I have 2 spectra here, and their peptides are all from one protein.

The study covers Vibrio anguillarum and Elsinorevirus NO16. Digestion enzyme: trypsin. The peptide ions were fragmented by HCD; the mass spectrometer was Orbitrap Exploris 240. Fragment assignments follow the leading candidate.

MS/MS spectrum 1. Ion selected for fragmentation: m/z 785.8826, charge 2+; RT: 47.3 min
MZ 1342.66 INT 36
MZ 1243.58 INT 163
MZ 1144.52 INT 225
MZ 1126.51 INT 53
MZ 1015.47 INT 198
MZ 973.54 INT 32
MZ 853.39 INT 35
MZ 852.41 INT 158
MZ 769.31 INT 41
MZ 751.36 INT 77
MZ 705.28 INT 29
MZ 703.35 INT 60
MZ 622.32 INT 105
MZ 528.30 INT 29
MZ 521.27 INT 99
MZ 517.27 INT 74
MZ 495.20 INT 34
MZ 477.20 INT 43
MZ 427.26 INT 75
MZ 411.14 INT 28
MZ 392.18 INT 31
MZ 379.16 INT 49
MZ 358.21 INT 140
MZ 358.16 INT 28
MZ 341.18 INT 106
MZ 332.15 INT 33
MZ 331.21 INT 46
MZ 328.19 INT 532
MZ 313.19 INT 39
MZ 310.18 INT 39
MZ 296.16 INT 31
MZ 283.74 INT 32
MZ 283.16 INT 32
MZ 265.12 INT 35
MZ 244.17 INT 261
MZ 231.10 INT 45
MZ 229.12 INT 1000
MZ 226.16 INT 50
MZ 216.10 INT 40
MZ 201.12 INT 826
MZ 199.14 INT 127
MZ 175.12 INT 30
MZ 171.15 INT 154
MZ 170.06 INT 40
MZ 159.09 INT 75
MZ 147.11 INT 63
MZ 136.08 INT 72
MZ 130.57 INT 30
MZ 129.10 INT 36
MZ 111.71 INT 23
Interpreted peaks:
b2	229.12
a2	201.12
b3	328.19
y2	244.17
y9	1144.52
y8	1015.47
y10	1243.58
y7	852.41
VV-CO internal	171.15
y3	358.21
VV internal	199.14
y3-NH3	341.18
y5	622.32
y4	521.27
y6	751.36
b4	427.26
imm Y	136.08
y1	147.11
y9-H2O	1126.51
y2-H2O	226.16
TYN internal	379.16
TE internal	231.10
b3-H2O	310.18
y1-H2O	129.10
y11	1342.66
YT internal	265.12
YTET internal	495.20
VEY internal	392.18
First choice: DIVVEYTETYNPK
Certainty: very strong, 99%

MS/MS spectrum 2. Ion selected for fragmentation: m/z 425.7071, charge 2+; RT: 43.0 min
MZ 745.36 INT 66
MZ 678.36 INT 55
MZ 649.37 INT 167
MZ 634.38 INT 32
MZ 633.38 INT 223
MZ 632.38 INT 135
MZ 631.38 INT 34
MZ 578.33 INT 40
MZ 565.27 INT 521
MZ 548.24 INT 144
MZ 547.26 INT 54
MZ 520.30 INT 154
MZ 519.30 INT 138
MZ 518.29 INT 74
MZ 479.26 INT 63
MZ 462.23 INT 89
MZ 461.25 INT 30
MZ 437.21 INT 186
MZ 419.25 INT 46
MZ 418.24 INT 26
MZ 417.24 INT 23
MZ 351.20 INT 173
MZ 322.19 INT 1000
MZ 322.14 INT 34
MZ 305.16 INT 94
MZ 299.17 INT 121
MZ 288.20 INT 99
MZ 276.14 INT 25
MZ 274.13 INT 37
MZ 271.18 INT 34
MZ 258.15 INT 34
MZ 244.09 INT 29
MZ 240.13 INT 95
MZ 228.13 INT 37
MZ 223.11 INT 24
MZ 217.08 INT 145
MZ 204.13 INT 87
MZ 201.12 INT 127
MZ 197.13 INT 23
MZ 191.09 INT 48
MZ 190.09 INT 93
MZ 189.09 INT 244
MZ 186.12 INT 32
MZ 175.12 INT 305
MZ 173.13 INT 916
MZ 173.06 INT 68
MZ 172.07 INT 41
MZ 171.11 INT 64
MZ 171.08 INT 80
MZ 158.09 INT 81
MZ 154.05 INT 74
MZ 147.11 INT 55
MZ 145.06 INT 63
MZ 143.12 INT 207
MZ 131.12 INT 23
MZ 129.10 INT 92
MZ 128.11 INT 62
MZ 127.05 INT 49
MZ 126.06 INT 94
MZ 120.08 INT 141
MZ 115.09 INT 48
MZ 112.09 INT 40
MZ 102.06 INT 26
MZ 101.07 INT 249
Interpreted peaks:
y2	322.19
y4	565.27
y1	175.12
imm Q	101.07
y3	437.21
y4-NH3	548.24
imm F	120.08
GIQ internal	299.17
y2-NH3	305.16
y1-NH3	158.09
b2	173.06
a2	145.06
y5	678.36
y4-H2O	547.26
imm R-NH3	112.09
y4-H2O^2	274.13
a3	258.15
First choice: DGIQDFR
Certainty: very strong, 99%

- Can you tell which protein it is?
  Viral coat protein P2 N-terminal domain-containing protein (EAY07_15855, A0AAW4ARE3, Vibrio anguillarum).

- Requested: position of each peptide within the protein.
  DGIQDFR (234-240), DIVVEYTETYNPK (252-264).

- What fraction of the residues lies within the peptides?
  20 of its 265 residues (8%).